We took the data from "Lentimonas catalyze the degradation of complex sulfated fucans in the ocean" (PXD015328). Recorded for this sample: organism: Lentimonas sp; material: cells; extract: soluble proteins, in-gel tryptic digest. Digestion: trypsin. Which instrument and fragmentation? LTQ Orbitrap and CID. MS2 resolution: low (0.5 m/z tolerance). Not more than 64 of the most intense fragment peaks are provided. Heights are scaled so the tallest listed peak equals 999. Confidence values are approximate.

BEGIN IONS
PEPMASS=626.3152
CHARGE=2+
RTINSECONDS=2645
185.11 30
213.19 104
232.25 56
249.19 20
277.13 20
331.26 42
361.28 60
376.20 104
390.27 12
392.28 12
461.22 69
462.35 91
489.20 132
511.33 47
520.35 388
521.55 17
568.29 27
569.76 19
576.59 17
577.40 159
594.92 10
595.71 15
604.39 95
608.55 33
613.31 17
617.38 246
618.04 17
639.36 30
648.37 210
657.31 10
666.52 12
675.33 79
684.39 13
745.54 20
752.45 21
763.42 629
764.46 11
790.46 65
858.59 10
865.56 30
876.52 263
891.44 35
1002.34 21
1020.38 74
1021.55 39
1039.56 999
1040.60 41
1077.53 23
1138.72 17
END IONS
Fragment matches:
y3	361.28
b3	390.27
a4	461.22
y4	462.35
b4	489.20
y5	577.40
b5	604.39
precursor-H2O 2+	617.38
y6	648.37
b6	675.33
y7-H2O	745.54
y7	763.42
y7 M+1	764.46
b7	790.46
b8	891.44
b10	1077.53
Top hit: IFEVDADTVSR
Confidence: near certain
Formula: C54H86N14O20
Calculated monoisotopic mass: 1250.6143 Da
Mass error: +1.3 ppm
Observed mass: 1250.616 Da